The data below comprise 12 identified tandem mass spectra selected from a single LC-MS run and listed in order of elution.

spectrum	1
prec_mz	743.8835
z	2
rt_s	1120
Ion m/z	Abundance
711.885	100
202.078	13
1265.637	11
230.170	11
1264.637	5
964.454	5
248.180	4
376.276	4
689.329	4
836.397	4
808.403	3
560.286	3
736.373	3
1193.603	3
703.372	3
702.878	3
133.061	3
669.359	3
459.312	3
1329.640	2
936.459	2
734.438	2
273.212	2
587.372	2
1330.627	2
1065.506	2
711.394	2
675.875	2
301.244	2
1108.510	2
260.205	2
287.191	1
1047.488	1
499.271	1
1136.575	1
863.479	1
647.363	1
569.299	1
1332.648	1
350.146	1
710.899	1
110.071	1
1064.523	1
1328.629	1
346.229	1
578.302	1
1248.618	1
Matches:
* [+229.1629]-GSGEEFQM[+15.9949]K[+229.1629] (highly likely)
Order taken from the database: S2-E4
Ion assignments:
  376.276 y1
  287.191 b1
  560.286 b4
  689.329 b5
  836.397 b6
  964.454 b7
  459.312 y2-CH4SO
  587.372 y3-CH4SO
  734.438 y4-CH4SO
  863.479 y5-CH4SO
  1136.575 y8-CH4SO
  1047.488 b8-CH4SO
  346.229 a2
  808.403 a6
  936.459 a7
  711.885 p-CH4SO++
  230.170 cleaved tag

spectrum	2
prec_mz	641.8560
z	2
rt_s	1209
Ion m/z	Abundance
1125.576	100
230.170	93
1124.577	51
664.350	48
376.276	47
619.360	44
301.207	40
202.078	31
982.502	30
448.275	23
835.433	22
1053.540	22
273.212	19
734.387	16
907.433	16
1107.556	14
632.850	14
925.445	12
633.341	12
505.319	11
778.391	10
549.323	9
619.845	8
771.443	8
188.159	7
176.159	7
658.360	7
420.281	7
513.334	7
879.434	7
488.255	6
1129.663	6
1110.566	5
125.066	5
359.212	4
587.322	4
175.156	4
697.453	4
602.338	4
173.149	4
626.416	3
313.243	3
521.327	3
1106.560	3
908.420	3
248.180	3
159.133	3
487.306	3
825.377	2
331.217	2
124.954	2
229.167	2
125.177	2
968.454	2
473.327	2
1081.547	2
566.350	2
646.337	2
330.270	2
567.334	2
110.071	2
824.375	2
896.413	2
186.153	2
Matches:
* [+229.1629]-AFTDNEK[+229.1629] (almost certain)
Order taken from the database: none
Ion assignments:
  376.276 y1
  505.319 y2
  619.360 y3
  734.387 y4
  835.433 y5
  982.502 y6
  301.207 b1
  448.275 b2
  549.323 b3
  664.350 b4
  778.391 b5
  907.433 b6
  487.306 y2-H2O
  602.338 y3-NH3
  646.337 b4-H2O
  273.212 a1
  420.281 a2
  521.327 a3
  879.434 a6
  632.850 p-H2O++
  633.341 p-NH3++
  230.170 cleaved tag

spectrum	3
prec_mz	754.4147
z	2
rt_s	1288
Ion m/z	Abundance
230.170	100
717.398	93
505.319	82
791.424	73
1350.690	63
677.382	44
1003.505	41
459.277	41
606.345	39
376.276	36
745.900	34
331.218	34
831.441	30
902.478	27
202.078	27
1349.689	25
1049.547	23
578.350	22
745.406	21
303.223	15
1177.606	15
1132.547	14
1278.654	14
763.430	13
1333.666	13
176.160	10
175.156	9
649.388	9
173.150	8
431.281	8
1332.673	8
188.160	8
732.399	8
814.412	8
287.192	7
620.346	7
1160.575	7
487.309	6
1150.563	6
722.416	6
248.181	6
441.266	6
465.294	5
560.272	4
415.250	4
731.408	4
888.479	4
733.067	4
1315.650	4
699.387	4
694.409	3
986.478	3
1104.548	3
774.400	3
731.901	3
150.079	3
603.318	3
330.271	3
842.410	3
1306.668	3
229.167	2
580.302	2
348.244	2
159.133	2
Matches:
* [+229.1629]-TQFANPDEK[+229.1629] (almost certain)
Order taken from the database: none
Ion assignments:
  376.276 y1
  505.319 y2
  620.346 y3
  717.398 y4
  831.441 y5
  902.478 y6
  1049.547 y7
  1177.606 y8
  331.218 b1
  459.277 b2
  606.345 b3
  677.382 b4
  791.424 b5
  888.479 b6
  1003.505 b7
  1132.547 b8
  487.309 y2-H2O
  603.318 y3-NH3
  699.387 y4-H2O
  814.412 y5-NH3
  1160.575 y8-NH3
  580.302 y8-H2O++
  441.266 b2-H2O
  774.400 b5-NH3
  986.478 b7-NH3
  303.223 a1
  431.281 a2
  578.350 a3
  649.388 a4
  763.430 a5
  1104.548 a8
  745.406 p-H2O++
  745.900 p-NH3++
  230.170 cleaved tag

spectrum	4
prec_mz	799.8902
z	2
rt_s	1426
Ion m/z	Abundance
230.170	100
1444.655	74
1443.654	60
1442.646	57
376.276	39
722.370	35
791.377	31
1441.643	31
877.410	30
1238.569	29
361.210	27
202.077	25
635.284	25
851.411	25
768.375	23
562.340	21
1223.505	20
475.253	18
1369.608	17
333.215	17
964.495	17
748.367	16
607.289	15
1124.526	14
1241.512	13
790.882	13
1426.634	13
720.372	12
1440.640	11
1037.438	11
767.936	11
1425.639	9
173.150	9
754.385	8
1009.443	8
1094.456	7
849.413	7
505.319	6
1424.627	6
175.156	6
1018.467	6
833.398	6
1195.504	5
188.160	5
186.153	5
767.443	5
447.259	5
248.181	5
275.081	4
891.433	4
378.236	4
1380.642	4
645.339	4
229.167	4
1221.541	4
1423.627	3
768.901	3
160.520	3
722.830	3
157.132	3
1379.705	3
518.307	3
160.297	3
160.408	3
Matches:
* [+229.1629]-MNC[+57.0215]LEC[+57.0215]GEK[+229.1629] (almost certain)
Order taken from the database: none
Ion assignments:
  376.276 y1
  505.319 y2
  562.340 y3
  722.370 y4
  851.411 y5
  964.495 y6
  1124.526 y7
  1238.569 y8
  361.210 b1
  475.253 b2
  635.284 b3
  748.367 b4
  877.410 b5
  1037.438 b6
  1094.456 b7
  1223.505 b8
  833.398 y5-H2O
  1221.541 y8-NH3
  333.215 a1
  447.259 a2
  607.289 a3
  720.372 a4
  849.413 a5
  1009.443 a6
  1195.504 a8
  790.882 p-H2O++
  791.377 p-NH3++
  275.081 internal-NC[+57.0215]
  230.170 cleaved tag

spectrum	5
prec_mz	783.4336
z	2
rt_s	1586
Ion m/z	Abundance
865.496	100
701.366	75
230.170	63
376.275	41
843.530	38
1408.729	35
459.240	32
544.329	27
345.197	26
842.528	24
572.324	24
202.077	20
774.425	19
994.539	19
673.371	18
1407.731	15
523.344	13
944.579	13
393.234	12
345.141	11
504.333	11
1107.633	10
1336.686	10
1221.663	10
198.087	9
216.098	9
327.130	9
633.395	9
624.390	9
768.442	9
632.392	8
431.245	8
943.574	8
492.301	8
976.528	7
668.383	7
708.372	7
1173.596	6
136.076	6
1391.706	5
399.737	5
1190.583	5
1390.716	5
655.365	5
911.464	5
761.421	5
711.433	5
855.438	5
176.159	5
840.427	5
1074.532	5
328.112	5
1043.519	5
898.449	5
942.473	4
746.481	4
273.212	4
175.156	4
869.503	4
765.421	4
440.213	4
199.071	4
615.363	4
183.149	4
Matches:
* [+229.1629]-DNIEPGSTFK[+229.1629] (almost certain)
Order taken from the database: none
Ion assignments:
  376.275 y1
  523.344 y2
  624.390 y3
  768.442 y5
  865.496 y6
  994.539 y7
  1107.633 y8
  1221.663 y9
  345.197 b1
  459.240 b2
  572.324 b3
  701.366 b4
  855.438 b6
  942.473 b7
  1043.519 b8
  1190.583 b9
  976.528 y7-H2O
  431.245 a2
  544.329 a3
  673.371 a4
  774.425 p-H2O++
  230.170 cleaved tag

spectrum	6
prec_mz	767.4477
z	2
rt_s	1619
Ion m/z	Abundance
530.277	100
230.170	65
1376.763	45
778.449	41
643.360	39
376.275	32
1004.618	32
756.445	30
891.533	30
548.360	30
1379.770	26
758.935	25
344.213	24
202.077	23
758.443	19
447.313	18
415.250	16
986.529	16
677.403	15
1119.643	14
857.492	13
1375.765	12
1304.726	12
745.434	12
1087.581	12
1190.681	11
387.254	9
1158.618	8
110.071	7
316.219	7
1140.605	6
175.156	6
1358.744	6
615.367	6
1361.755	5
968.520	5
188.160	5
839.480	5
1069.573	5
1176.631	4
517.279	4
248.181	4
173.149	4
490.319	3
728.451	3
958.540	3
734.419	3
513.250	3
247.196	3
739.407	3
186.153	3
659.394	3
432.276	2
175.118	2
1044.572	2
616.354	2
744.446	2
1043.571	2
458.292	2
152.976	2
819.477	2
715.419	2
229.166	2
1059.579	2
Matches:
* [+229.1629]-TGEVVSIENK[+229.1629] (highly likely)
From protein: Riboflavin synthase (EU348_01790, A0A411DHX6)
Order taken from the database: T1-E3, S6-E8
Ion assignments:
  376.275 y1
  490.319 y2
  819.477 y5
  517.279 b3
  616.354 b4
  715.419 b5
  1044.572 b8
  1158.618 b9
  1140.605 b9-H2O
  758.443 p-H2O++
  758.935 p-NH3++
  230.170 cleaved tag

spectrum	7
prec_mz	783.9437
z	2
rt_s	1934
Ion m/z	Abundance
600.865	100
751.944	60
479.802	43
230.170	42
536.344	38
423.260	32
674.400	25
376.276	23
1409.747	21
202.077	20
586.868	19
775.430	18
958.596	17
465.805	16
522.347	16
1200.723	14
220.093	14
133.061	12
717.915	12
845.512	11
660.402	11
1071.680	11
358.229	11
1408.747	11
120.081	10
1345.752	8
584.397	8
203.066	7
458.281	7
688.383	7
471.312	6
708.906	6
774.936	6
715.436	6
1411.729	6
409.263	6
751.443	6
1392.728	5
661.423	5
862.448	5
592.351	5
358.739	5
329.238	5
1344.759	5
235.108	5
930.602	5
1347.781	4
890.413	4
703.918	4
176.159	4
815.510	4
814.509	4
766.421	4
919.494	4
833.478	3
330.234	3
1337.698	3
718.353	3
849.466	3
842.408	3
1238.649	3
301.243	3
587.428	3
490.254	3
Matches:
* [+229.1629]-K[+229.1629]EELIEFSN (highly likely)
Order taken from the database: none
Ion assignments:
  133.061 y1
  220.093 y2
  587.428 b1
  845.512 b3
  958.596 b4
  479.802 b4++
  1071.680 b5
  536.344 b5++
  1200.723 b6
  600.865 b6++
  1347.781 b7
  674.400 b7++
  717.915 b8++
  203.066 y2-NH3
  592.351 b6-NH3++
  708.906 b8-H2O++
  930.602 a4
  774.936 p-H2O++
  775.430 p-NH3++
  235.108 internal-FS
  120.081 Imm-F
  230.170 cleaved tag

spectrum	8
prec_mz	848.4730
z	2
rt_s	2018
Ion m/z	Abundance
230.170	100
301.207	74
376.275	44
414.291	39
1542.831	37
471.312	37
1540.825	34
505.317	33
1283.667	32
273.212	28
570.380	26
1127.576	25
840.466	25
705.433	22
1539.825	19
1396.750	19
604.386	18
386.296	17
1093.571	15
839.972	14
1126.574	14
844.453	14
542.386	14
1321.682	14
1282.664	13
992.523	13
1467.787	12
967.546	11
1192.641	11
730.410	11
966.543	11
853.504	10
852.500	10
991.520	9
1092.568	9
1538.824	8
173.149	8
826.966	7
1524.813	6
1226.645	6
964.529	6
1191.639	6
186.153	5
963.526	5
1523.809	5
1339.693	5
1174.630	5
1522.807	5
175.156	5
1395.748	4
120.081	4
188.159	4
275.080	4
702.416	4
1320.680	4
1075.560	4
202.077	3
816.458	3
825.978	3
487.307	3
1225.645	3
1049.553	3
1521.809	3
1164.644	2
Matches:
* [+229.1629]-AIGVC[+57.0215]NFTVEK[+229.1629] (highly likely)
Order taken from the database: none
Ion assignments:
  376.275 y1
  505.317 y2
  604.386 y3
  705.433 y4
  852.500 y5
  966.543 y6
  1126.574 y7
  1225.645 y8
  1282.664 y9
  1395.748 y10
  301.207 b1
  414.291 b2
  471.312 b3
  570.380 b4
  730.410 b5
  844.453 b6
  991.520 b7
  1092.568 b8
  1191.639 b9
  1320.680 b10
  487.307 y2-H2O
  273.212 a1
  386.296 a2
  542.386 a4
  702.416 a5
  816.458 a6
  963.526 a7
  275.080 internal-C[+57.0215]N
  120.081 Imm-F
  230.170 cleaved tag
  853.504 y5 isotope
  964.529 a7 isotope
  967.546 y6 isotope

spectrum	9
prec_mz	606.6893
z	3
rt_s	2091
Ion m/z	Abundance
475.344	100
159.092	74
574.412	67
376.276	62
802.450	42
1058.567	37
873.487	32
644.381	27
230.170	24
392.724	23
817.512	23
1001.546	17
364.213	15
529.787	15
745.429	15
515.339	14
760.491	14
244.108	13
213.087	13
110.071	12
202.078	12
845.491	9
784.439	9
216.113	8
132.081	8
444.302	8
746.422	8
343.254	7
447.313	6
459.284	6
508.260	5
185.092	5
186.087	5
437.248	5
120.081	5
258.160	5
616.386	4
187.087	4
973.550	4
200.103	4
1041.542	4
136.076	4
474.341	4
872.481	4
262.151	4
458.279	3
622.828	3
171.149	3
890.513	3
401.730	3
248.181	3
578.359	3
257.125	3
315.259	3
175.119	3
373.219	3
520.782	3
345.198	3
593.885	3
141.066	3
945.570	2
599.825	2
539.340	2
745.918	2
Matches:
* [+229.1629]-LTAETGAQGWVVK[+229.1629] (almost certain)
Order taken from the database: none
Ion assignments:
  376.276 y1
  475.344 y2
  574.412 y3
  760.491 y4
  817.512 y5
  945.570 y6
  343.254 b1
  444.302 b2
  515.339 b3
  644.381 b4
  745.429 b5
  802.450 b6
  873.487 b7
  1001.546 b8
  1058.567 b9
  784.439 b6-H2O
  1041.542 b9-NH3
  315.259 a1
  616.386 a4
  845.491 a7
  973.550 a8
  186.087 internal-QG
  200.103 internal-AQ
  216.113 internal-GW-CO
  244.108 internal-GW
  257.125 internal-GAQ
  159.092 Imm-W
  230.170 cleaved tag

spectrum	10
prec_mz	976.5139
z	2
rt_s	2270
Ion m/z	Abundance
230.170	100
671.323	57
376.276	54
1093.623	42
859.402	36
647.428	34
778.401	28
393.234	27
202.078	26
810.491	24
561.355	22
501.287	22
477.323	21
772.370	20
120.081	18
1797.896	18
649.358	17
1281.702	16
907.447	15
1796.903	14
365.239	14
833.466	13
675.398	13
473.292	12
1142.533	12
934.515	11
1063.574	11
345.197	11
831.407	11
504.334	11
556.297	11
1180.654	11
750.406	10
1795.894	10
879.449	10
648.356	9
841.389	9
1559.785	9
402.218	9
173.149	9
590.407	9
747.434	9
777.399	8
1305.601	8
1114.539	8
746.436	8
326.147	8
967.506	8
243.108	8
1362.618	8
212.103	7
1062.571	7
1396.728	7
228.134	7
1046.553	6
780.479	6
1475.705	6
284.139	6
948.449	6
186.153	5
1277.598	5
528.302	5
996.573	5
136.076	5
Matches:
* [+229.1629]-YYDTSPWYGLTK[+229.1629] (almost certain)
Order taken from the database: none
Ion assignments:
  376.276 y1
  477.323 y2
  590.407 y3
  647.428 y4
  810.491 y5
  996.573 y6
  1093.623 y7
  1180.654 y8
  1281.702 y9
  1396.728 y10
  1559.785 y11
  393.234 b1
  556.297 b2
  671.323 b3
  772.370 b4
  859.402 b5
  1142.533 b7
  1305.601 b8
  1362.618 b9
  1475.705 b10
  841.389 b5-H2O
  365.239 a1
  528.302 a2
  831.407 a5
  1114.539 a7
  1277.598 a8
  967.506 p-H2O++
  284.139 internal-PW
  136.076 Imm-Y
  230.170 cleaved tag

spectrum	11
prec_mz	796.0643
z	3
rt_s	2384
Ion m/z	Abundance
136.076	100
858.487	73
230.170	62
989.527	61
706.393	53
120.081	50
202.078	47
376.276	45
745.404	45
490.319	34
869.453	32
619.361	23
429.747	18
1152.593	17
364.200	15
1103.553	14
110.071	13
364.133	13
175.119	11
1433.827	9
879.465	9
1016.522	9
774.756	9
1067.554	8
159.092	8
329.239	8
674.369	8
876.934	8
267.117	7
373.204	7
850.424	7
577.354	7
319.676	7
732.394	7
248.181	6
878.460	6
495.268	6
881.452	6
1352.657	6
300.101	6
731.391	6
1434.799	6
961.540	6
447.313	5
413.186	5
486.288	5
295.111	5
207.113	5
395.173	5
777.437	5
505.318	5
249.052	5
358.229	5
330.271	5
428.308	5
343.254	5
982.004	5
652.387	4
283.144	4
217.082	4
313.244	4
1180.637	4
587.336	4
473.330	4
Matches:
* [+229.1629]-QQTSALMYMSFYSENK[+229.1629] (almost certain)
Order taken from the database: none
Ion assignments:
  376.276 y1
  490.319 y2
  619.361 y3
  706.393 y4
  869.453 y5
  1016.522 y6
  1103.553 y7
  358.229 b1
  486.288 b2
  587.336 b3
  674.369 b4
  745.404 b5
  858.487 b6
  989.527 b7
  1152.593 b8
  1352.657 b10-H2O
  961.540 a7
  217.082 internal-SE
  267.117 internal-MY-CO
  295.111 internal-MY
  120.081 Imm-F
  136.076 Imm-Y
  230.170 cleaved tag

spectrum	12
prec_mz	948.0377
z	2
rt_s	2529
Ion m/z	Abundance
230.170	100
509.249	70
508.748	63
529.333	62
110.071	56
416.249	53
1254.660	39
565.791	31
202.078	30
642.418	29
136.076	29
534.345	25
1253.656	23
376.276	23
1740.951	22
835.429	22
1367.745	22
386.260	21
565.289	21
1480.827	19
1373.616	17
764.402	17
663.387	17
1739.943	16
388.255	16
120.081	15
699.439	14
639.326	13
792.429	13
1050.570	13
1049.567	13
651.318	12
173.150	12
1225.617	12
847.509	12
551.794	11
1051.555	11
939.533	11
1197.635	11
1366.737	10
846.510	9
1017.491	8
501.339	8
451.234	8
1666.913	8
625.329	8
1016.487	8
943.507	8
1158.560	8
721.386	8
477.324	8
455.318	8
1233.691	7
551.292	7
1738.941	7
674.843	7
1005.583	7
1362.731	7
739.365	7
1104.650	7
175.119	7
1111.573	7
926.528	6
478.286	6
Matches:
* [+229.1629]-WLIGFTGVEEGTK[+229.1629] (almost certain)
Order taken from the database: T6-V8
Ion assignments:
  376.276 y1
  477.324 y2
  534.345 y3
  663.387 y4
  792.429 y5
  1049.567 y8
  1253.656 y10
  1366.737 y11
  416.249 b1
  529.333 b2
  642.418 b3
  699.439 b4
  846.510 b5
  388.255 a1
  501.339 a2
  939.533 p-NH3++
  120.081 Imm-F
  230.170 cleaved tag
  1050.570 y8 isotope

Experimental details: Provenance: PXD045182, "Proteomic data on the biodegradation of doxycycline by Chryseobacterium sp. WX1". Sample: Chryseobacterium sp. P567. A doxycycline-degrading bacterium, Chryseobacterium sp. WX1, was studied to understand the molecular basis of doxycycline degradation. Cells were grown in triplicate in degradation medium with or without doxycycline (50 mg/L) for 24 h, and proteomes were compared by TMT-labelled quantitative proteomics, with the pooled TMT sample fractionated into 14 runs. Conditions of this sample: strain: WX1; material: cells; time: 24 h; medium: doxycycline degradation medium. Digestion enzyme: trypsin. Instrument: Orbitrap Exploris 480, HCD.